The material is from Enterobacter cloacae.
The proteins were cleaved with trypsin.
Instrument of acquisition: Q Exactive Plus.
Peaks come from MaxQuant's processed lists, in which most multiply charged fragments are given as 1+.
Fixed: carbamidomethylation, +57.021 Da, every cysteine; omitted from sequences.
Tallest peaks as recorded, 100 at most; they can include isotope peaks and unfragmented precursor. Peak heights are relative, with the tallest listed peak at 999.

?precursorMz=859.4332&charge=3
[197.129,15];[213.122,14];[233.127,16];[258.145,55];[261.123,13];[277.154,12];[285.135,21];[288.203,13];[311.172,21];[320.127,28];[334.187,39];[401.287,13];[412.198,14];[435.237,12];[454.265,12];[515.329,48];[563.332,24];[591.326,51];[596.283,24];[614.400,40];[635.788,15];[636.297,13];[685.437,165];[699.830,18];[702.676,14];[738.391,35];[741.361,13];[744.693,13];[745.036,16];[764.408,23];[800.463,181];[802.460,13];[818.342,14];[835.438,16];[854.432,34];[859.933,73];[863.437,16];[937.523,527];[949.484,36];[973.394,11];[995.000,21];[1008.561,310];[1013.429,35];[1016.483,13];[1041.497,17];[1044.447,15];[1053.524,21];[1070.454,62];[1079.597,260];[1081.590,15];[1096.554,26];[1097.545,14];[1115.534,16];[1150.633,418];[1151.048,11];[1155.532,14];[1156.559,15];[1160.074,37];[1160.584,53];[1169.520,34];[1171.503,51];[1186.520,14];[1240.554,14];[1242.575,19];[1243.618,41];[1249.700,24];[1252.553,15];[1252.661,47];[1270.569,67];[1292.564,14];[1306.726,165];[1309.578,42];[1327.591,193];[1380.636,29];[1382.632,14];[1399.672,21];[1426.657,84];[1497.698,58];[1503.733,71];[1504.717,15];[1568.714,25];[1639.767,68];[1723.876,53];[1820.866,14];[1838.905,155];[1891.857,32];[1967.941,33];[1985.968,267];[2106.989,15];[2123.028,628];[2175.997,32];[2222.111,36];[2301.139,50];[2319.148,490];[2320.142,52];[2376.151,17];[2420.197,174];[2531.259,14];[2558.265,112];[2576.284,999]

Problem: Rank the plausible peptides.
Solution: GVTPVHFDSTNDGVAAAHDAVNLLR
Assignment confidence: almost certain, 99%

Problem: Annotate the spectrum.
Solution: 197.129 = int. PV | 258.145 = b3 | 285.135 = int. HF | 288.203 = y2 | 334.187 = int. PVH | 401.287 = y3 | 435.237 = int. TPVH | 454.265 = b5 | 515.329 = y4 | 563.332 = a6 | 591.326 = b6 | 596.283 = int. PVHFD | 614.400 = y5 | 635.788 = b12++ | 685.437 = y6 | 738.391 = b7 | 800.463 = y7 | 937.523 = y8 | 1008.561 = y9 | 1041.497 = b10 | 1079.597 = y10 | 1150.633 = y11 | 1155.532 = b11 | 1160.074 = y22++ | 1160.584 = y22++ 13C | 1242.575 = a12 | 1249.700 = y12 | 1252.553 = b12-H2O | 1270.569 = b12 | 1306.726 = y13 | 1309.578 = b13-H2O | 1327.591 = b13 | 1426.657 = b14 | 1497.698 = b15 | 1639.767 = b17 | 1723.876 = y17 | 1838.905 = y18 | 1891.857 = b19 | 1967.941 = y19-H2O | 1985.968 = y19 | 2123.028 = y20 | 2175.997 = b22 | 2222.111 = y21 | 2301.139 = y22-H2O | 2319.148 = y22 | 2320.142 = y22 13C | 2420.197 = y23 | 2576.284 = p

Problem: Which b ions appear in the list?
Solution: b3, b5, b6, b7, b10, b11, b12, b13, b14, b15, b17, b19 and b22.

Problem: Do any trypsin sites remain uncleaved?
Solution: No.

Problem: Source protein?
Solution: Pyruvate kinase (pykA, A0A144H090), residues 422 to 446; the same sequence is also encoded elsewhere (other genes: 1).

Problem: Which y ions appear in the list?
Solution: y2, y3, y4, y5, y6, y7, y8, y9, y10, y11, y12, y13, y17, y18, y19, y20, y21, y22 and y23.